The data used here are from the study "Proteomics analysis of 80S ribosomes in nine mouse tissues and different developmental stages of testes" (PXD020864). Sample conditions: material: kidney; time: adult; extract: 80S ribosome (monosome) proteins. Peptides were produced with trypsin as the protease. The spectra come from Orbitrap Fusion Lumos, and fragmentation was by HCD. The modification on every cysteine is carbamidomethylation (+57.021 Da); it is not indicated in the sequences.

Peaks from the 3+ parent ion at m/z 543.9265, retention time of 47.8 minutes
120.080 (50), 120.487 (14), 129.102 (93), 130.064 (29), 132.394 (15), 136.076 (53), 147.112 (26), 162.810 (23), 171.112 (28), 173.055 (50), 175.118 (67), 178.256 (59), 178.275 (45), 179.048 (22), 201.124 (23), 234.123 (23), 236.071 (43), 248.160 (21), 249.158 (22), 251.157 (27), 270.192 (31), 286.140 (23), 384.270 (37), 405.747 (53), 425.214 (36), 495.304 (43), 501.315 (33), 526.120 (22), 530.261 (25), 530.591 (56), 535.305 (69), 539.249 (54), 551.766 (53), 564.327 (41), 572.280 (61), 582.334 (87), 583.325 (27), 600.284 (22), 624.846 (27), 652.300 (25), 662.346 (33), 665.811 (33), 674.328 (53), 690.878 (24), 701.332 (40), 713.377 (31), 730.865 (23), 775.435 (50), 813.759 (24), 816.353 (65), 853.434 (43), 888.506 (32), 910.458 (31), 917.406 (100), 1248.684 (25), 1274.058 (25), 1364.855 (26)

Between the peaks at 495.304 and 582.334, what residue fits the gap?
The interval measures 87.030 and matches serine (S), residue mass 87.032.

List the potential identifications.
RIPQSMTDEFYSR
Confidence: 0.99

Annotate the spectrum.
175.118,y1
425.214,y3
572.280,y4
701.332,y5
816.353,y6
917.406,y7
270.192,b2
495.304,b4
248.160,b4++
582.334,b5
713.377,b6
564.327,b5-H2O
120.080,immonium F
136.076,immonium Y

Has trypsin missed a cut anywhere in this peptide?
1 in total, after R1.